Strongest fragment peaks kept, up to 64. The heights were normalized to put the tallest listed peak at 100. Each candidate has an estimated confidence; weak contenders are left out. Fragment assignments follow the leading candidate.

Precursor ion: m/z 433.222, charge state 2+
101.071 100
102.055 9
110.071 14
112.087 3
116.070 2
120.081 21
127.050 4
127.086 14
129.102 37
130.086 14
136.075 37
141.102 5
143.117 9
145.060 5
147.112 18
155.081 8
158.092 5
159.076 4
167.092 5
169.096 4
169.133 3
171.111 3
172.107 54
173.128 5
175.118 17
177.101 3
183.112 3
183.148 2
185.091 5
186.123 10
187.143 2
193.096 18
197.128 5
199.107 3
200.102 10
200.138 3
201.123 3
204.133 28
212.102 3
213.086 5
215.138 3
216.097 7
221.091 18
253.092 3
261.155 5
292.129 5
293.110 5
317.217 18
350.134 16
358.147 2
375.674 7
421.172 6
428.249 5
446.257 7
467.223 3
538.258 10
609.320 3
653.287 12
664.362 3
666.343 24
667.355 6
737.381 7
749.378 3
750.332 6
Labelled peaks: 147.112 [y1], 204.133 [y2], 317.217 [y3], 446.257 [y4], 609.320 [y5], 666.343 [y6], 737.381 [y7], 200.102 [b2], 129.102 [y1-H2O], 130.086 [y1-NH3], 186.123 [y2-H2O], 428.249 [y4-H2O], 101.071 [a1], 172.107 [a2], 143.117 [int LG-CO], 171.111 [int LG], 193.096 [int GY-CO], 221.091 [int GY], 292.129 [int AGY], 293.110 [int YE], 350.134 [int GYE], 421.172 [int AGYE], 102.055 [immonium E], 136.075 [immonium Y]
Peptide: [Carbamidomethyl]-AAGYELGK, very likely
Calculated monoisotopic mass: 864.4341 Da; Share of listed intensity explained: 67%; Cleavages seen: 7 of 7; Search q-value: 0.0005; Neutral mass: 864.429 Da

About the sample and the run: Proteolytic enzyme: trypsin. Acquisition details: instrument Q Exactive HF, fragmentation HCD.